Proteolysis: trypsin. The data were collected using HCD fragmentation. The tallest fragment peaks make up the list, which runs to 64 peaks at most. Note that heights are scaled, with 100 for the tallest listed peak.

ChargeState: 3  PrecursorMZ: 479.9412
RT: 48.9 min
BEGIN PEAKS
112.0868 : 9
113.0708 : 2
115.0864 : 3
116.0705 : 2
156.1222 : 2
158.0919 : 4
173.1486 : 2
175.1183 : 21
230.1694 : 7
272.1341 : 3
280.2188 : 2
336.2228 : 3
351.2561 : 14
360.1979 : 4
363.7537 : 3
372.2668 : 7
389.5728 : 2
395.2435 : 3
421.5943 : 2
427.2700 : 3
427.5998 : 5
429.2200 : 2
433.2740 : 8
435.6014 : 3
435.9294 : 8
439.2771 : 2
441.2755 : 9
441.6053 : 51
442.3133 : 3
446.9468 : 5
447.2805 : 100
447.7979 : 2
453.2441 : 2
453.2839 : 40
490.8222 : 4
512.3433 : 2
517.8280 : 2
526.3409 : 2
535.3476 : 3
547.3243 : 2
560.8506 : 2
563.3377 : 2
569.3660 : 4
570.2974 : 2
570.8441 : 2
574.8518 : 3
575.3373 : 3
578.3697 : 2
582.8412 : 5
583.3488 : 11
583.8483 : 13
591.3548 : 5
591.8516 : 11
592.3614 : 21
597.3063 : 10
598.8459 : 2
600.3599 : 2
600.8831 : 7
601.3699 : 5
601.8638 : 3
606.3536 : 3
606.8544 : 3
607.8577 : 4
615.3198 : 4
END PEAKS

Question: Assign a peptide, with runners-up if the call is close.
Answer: (tmt)-K(tmt)RPAS(ph)ANR
Confidence: very strong
Could also be: none

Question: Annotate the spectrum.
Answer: 112.0868 immonium R-17, 158.0919 y1-17, 175.1183 y1, 230.1694 whole tag, 272.1341 y2-17, 360.1979 y3, 363.7537 b2-17^2, 372.2668 b2^2, 429.2200 y4-98, 447.2805 precursor-98^3, 447.7979 b4-17^2, 490.8222 b5-98^2, 526.3409 b6-98^2, 575.3373 b6^2, 597.3063 y6-98

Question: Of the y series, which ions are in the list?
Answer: y1 and y3.

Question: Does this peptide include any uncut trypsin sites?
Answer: missed=1; after K1.

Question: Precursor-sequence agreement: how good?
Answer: -0.1 ppm, based on a calculated m/z of 479.9412.

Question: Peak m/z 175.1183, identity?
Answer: m/z 175.1183, ion y1, the last residue (R), charge 1+.